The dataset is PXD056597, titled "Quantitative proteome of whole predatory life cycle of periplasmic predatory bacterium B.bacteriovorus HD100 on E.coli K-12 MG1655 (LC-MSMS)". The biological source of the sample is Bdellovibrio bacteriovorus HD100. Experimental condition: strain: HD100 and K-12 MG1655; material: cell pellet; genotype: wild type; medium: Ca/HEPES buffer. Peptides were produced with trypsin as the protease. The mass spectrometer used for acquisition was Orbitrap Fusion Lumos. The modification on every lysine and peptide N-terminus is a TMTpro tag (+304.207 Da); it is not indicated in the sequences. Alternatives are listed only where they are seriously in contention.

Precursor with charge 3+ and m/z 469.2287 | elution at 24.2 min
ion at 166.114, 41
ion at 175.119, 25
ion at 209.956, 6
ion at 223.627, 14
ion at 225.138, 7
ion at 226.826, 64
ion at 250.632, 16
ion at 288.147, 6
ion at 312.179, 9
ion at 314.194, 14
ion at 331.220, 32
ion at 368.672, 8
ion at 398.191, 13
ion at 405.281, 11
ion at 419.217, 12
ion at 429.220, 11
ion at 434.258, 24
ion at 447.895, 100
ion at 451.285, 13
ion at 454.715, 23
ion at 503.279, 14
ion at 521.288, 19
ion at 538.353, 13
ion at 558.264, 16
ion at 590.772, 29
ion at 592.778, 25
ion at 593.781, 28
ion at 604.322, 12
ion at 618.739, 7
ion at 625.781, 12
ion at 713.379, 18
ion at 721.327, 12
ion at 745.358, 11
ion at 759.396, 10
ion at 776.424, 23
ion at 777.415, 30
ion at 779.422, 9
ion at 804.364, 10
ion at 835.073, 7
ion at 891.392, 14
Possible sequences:
- ESM(+15.99)YEDRR | 99%
Mods: oxidation on M3; Error: +1.0 ppm; Matched intensity: 44%; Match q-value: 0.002; Protein match: Methyl-accepting chemotaxis protein (Bd3092, Q6MIQ9); Residues: 40-47; Species: Bdellovibrio bacteriovorus; Precursor neutral mass: 1404.664 Da
Explained peaks: 175.119 (y(1)), 331.220 (y(2)), 166.114 (y(2)++), 223.627 (y(3)++), 288.147 (y(4)++), 434.258 (b(1)), 521.288 (b(2)), 314.194 (y(2)-NH3), 429.220 (y(3)-NH3), 558.264 (y(4)-NH3), 721.327 (y(5)-NH3), 503.279 (b(2)-H2O), 604.322 (b(3)-CH4SO), 447.895 (prec-CH4SO+++)